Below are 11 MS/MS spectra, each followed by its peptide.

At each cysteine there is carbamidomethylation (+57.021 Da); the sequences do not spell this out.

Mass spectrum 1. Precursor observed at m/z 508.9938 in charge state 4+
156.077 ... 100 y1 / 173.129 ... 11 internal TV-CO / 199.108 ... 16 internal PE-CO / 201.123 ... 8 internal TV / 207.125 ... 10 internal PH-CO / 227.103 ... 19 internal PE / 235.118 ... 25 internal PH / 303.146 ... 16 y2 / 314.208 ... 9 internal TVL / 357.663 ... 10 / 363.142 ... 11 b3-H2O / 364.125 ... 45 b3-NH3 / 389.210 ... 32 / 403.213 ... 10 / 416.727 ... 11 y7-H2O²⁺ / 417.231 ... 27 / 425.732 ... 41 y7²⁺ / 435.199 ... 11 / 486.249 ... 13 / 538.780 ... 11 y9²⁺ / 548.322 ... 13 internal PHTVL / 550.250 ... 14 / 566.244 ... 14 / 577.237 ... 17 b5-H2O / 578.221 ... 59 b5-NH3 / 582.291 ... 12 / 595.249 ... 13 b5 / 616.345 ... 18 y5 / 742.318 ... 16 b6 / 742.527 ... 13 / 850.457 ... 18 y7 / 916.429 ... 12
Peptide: QDHVDFSQPEPHTVLFH
Chance of being right: 90%
Chemical formula: C92H129N25O28; Intensity explained: 74%; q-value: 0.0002

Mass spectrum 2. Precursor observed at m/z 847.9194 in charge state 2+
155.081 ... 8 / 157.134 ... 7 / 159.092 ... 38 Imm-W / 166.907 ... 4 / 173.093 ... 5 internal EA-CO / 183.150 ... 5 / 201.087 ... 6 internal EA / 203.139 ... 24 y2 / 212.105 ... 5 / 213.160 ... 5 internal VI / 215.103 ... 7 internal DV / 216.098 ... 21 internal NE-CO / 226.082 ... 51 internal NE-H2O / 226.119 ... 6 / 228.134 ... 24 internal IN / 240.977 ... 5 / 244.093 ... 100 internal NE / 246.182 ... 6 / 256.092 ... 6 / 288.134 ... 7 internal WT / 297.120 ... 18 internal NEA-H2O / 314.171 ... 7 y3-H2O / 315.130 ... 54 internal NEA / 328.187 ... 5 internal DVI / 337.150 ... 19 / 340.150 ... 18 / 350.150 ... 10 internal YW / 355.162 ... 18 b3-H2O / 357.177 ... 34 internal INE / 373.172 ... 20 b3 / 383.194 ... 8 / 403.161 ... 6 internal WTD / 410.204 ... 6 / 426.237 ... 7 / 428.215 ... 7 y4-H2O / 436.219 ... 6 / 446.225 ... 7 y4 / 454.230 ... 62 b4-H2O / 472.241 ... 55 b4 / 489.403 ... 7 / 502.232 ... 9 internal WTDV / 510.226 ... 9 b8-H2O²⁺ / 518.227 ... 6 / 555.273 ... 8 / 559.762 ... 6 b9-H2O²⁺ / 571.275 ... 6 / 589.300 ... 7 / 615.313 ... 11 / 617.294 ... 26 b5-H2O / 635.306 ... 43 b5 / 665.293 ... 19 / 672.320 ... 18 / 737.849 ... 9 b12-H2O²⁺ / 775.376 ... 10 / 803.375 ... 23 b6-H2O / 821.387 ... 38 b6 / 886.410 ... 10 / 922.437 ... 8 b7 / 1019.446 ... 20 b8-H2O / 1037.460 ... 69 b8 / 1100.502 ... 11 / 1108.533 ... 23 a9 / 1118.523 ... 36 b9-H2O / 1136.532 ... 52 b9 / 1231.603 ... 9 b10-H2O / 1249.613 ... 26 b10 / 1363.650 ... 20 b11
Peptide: EDKVYWTDVINEAI
Chance of being right: 99%
Chemical formula: C77H115N17O26; Intensity explained: 82%; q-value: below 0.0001

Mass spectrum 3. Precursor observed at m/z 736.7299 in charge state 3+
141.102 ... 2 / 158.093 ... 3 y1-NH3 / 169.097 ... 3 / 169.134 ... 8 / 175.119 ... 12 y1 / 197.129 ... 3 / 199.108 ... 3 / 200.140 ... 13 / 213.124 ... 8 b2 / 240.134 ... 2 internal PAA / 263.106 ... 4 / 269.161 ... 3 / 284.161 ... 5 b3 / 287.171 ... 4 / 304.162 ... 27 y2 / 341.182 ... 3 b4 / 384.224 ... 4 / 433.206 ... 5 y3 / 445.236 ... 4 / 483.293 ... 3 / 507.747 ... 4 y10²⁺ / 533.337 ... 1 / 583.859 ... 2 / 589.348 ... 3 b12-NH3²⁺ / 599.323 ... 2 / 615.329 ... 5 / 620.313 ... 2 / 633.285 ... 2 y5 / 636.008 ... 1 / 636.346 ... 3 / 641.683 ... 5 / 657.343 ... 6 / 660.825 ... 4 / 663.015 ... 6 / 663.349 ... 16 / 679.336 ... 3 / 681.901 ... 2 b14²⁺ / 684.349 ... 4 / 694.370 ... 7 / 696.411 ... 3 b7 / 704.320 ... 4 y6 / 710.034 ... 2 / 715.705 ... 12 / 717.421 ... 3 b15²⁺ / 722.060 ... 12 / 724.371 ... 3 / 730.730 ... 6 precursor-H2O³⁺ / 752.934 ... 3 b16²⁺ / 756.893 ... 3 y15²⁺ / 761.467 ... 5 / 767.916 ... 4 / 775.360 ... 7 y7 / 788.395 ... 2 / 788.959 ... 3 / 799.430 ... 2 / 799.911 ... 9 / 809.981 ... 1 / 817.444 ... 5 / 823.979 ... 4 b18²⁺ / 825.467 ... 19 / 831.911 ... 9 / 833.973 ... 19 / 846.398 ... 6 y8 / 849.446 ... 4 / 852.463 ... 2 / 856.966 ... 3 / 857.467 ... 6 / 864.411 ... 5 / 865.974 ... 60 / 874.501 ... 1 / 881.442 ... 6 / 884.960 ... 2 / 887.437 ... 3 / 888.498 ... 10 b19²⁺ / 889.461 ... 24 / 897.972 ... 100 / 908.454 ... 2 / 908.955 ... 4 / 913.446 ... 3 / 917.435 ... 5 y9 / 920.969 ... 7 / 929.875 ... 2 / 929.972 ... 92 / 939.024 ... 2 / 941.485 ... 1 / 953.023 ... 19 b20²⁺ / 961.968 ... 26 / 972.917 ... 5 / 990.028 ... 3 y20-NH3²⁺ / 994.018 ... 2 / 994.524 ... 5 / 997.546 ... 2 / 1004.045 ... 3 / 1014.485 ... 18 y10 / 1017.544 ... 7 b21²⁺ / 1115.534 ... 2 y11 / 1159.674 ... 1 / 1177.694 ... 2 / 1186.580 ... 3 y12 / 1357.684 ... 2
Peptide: (+42.01)-AVAGAKRRAVATPAAAAAEEER
Chance of being right: 90%
Chemical formula: C92H158N32O31; Intensity explained: 23%; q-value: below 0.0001

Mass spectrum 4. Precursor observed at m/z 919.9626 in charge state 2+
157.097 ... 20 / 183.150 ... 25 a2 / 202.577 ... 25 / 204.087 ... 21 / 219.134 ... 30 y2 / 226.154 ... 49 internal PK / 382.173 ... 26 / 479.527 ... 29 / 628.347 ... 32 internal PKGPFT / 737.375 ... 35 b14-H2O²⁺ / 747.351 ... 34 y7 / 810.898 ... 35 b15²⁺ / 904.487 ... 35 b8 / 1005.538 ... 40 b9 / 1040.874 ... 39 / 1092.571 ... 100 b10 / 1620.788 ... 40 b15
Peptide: LPKGPFTYTSPSNTELS
Chance of being right: 90%
Chemical formula: C83H127N19O28; Intensity explained: 74%; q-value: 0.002

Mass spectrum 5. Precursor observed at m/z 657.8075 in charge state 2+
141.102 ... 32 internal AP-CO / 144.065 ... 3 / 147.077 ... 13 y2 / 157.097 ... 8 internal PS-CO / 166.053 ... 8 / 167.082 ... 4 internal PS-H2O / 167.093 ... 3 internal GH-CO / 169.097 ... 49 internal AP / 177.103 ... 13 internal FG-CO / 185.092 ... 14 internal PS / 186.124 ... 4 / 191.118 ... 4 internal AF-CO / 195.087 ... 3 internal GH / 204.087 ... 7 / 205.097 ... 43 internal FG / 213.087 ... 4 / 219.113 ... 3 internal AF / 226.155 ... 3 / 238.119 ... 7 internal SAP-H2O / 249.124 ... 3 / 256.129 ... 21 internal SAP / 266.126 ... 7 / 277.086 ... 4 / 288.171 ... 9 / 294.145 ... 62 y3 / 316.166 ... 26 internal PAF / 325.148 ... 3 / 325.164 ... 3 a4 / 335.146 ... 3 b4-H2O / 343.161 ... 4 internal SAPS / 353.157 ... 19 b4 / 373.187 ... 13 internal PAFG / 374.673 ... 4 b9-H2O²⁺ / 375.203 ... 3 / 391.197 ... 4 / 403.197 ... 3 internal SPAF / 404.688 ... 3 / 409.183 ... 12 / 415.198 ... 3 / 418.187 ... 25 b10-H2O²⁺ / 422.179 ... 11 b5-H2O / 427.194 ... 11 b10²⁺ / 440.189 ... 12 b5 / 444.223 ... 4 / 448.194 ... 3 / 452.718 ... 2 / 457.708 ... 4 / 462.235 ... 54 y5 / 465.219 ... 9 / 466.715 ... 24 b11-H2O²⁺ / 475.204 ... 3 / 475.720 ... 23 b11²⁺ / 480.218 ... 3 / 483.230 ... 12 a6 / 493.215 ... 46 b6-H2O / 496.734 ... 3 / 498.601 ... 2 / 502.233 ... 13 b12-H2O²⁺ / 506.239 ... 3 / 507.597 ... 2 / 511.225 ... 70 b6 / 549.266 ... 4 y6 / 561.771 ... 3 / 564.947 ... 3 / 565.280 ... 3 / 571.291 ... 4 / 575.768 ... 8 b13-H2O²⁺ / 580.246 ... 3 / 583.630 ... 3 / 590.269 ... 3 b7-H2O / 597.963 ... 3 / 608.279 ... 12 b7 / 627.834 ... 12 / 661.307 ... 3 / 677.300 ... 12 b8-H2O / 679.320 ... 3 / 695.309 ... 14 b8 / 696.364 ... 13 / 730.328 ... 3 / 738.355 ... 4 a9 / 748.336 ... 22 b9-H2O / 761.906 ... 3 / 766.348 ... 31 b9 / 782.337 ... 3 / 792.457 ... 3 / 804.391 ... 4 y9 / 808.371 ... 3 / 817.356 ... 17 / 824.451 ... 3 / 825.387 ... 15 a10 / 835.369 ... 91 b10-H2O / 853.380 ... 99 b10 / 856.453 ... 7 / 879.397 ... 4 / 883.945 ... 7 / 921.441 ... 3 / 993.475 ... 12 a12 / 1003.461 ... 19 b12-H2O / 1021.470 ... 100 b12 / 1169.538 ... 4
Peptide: GTGHSAPSASPAFGA
Chance of being right: 99%
Chemical formula: C56H83N17O20; Intensity explained: 83%; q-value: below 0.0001

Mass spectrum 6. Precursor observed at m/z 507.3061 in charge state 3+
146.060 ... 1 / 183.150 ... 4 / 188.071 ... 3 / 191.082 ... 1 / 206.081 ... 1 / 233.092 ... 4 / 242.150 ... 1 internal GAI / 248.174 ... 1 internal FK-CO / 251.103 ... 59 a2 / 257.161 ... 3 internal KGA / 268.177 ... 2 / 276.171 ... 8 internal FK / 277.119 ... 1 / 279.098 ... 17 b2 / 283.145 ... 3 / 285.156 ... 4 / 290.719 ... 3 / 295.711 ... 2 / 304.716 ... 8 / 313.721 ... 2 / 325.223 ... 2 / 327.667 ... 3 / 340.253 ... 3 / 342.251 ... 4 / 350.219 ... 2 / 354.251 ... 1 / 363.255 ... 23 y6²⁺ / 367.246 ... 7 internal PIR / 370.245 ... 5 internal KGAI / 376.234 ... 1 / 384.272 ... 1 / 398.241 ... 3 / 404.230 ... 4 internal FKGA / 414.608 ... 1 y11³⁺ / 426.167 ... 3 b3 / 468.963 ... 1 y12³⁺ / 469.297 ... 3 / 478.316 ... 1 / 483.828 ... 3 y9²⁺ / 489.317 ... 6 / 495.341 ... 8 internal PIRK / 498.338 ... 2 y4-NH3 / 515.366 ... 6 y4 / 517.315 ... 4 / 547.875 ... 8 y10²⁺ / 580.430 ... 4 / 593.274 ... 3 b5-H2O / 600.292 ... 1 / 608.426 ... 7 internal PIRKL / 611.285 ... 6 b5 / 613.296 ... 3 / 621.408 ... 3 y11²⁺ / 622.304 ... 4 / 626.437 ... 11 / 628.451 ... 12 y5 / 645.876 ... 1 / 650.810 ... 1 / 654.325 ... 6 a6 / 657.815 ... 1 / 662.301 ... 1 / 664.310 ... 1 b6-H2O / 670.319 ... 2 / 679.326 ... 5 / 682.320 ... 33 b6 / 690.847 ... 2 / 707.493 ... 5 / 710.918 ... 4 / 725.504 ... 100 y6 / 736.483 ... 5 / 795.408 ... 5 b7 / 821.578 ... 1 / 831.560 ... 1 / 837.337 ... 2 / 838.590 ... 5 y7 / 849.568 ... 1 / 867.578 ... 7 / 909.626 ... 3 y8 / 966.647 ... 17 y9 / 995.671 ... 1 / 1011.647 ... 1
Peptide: DYFKGAIPIRKLV
Chance of being right: 99%
Chemical formula: C73H118N18O17; Intensity explained: 72%; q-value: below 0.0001

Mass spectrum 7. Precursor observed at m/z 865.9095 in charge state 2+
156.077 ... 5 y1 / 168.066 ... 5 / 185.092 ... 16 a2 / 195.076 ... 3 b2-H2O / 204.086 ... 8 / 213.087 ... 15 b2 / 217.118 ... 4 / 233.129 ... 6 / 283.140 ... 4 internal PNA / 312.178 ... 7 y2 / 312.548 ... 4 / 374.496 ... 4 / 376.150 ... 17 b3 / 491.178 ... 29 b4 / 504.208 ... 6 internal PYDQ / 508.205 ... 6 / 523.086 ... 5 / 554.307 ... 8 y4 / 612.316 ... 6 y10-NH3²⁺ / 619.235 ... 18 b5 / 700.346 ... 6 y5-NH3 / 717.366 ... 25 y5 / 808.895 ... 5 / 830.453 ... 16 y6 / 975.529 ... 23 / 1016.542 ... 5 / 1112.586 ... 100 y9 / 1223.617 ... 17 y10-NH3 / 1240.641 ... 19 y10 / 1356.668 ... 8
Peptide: DPYDQPNAIYIERH
Chance of being right: 99%
Chemical formula: C77H111N21O25; Intensity explained: 79%; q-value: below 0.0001

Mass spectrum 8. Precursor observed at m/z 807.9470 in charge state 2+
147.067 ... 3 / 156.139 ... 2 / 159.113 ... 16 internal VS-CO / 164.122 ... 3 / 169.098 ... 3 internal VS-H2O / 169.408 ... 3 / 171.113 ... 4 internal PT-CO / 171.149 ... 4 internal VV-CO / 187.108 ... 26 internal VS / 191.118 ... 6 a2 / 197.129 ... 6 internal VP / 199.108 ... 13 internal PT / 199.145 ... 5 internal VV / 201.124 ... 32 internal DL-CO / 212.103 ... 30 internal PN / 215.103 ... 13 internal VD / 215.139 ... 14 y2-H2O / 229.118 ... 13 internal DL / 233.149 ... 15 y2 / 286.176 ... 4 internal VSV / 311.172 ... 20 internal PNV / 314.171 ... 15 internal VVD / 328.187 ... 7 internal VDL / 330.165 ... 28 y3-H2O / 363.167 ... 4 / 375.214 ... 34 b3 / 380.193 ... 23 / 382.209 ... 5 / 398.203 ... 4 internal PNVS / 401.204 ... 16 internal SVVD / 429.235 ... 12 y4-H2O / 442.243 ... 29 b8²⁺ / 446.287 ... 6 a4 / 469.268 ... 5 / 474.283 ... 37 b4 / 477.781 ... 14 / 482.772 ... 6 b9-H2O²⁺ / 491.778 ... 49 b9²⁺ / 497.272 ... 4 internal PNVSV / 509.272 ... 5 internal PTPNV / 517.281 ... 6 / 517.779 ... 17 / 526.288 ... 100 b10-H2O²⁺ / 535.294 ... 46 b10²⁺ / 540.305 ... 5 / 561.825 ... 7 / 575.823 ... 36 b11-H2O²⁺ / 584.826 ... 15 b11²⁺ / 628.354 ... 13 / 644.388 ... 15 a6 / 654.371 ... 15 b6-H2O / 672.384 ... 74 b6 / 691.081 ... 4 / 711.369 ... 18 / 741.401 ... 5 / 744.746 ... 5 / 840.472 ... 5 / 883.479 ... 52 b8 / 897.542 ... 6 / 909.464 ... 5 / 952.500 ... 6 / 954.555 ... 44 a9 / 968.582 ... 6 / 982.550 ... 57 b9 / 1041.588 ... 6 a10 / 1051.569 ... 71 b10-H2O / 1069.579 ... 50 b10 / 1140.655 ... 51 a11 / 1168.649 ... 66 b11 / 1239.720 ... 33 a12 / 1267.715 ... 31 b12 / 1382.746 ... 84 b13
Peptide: AFRVPTPNVSVVDLT
Chance of being right: 99%
Chemical formula: C73H119N19O22; Intensity explained: 89%; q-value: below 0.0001

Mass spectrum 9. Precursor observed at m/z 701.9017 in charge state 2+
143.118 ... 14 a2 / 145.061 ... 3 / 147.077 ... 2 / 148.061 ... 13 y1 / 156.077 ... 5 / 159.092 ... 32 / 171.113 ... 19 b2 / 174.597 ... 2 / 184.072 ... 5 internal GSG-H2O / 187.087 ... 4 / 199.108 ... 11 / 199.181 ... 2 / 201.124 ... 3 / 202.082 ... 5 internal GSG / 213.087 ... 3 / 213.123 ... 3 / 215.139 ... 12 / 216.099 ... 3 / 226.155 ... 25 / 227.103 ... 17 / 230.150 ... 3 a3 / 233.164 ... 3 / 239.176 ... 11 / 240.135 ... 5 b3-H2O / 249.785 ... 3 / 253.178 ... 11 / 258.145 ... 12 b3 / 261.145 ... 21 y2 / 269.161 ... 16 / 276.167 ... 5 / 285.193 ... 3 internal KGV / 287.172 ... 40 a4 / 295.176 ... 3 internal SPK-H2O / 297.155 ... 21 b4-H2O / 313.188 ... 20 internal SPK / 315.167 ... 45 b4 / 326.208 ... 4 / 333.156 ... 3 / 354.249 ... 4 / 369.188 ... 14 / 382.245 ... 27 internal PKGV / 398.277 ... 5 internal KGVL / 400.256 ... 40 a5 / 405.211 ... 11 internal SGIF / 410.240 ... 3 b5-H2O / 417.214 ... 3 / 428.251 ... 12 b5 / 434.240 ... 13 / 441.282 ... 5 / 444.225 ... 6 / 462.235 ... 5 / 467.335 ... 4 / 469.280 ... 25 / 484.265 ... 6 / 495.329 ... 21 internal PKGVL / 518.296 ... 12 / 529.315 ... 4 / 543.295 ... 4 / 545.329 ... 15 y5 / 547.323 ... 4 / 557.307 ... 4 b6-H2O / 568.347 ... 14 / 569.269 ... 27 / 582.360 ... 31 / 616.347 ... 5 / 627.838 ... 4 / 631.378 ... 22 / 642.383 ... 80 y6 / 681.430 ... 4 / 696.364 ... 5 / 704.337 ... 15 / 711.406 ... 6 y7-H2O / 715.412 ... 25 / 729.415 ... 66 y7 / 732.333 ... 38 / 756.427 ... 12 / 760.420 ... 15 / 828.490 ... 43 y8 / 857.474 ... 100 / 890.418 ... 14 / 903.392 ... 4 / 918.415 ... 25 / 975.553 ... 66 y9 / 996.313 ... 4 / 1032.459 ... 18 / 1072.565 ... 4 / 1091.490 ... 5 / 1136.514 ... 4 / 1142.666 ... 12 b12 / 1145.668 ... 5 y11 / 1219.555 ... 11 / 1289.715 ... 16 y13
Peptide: IGSGIFVSPKGVLE
Chance of being right: 99%
Chemical formula: C65H107N15O19; Intensity explained: 49%; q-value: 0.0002

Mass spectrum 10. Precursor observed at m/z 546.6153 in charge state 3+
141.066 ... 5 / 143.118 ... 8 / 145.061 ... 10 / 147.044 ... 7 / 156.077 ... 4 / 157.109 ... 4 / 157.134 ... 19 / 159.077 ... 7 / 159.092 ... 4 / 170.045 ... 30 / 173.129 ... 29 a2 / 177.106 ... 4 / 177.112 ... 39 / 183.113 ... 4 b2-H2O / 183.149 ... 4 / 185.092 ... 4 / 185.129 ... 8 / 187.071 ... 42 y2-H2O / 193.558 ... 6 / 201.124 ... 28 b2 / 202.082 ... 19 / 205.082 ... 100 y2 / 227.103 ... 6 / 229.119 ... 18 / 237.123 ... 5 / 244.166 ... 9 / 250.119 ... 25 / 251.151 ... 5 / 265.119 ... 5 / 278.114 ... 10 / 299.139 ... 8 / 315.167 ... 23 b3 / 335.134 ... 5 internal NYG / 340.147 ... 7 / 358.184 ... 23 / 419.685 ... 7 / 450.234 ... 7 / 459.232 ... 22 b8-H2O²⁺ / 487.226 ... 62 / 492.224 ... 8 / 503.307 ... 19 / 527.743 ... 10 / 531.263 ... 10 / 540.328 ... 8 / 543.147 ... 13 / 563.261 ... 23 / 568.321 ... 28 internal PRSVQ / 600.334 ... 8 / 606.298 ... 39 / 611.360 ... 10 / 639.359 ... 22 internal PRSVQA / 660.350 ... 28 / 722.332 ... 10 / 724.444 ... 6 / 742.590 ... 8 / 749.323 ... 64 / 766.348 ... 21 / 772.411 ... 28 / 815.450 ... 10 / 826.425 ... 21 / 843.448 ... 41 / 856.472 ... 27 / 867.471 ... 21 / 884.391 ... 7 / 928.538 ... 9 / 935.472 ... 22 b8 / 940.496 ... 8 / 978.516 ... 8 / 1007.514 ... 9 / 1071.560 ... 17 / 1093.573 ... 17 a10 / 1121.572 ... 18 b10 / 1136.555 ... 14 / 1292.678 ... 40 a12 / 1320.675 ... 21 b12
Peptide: ISNYGFPRSVQAIDA
Chance of being right: 90%
Chemical formula: C73H112N20O23; Intensity explained: 32%; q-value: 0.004

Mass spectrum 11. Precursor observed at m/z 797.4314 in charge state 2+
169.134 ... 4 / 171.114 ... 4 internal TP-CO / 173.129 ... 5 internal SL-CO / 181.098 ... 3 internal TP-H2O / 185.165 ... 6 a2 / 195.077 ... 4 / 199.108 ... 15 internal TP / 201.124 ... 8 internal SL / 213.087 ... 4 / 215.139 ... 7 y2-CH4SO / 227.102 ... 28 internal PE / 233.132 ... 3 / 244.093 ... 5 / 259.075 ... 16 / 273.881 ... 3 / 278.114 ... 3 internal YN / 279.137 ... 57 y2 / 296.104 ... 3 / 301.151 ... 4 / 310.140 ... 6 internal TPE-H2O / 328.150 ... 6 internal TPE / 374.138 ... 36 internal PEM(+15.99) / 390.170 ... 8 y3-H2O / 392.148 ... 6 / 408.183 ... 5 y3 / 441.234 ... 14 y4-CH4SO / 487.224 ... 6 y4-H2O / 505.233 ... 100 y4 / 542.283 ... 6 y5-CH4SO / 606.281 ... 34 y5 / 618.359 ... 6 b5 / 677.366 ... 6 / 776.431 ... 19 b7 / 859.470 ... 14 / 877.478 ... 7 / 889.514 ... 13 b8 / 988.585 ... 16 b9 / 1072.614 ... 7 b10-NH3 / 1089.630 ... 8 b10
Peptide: IVKYNASLVTPEM(+15.99)L
Chance of being right: 99%
Chemical formula: C72H120N16O22S; Intensity explained: 84%; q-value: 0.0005

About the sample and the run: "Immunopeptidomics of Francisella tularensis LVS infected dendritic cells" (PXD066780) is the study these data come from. The study identifies MHC class II peptides from Francisella tularensis presented by mouse bone marrow-derived dendritic cells infected with the LVS strain or its dsbA deletion mutant, with lipopolysaccharide-stimulated uninfected cells as controls. It also compares the proteomes of in vitro cultured LVS and LVS dsbA mutant bacteria by label-free quantitation. Protease: none. The experiment used Q Exactive as its mass spectrometer.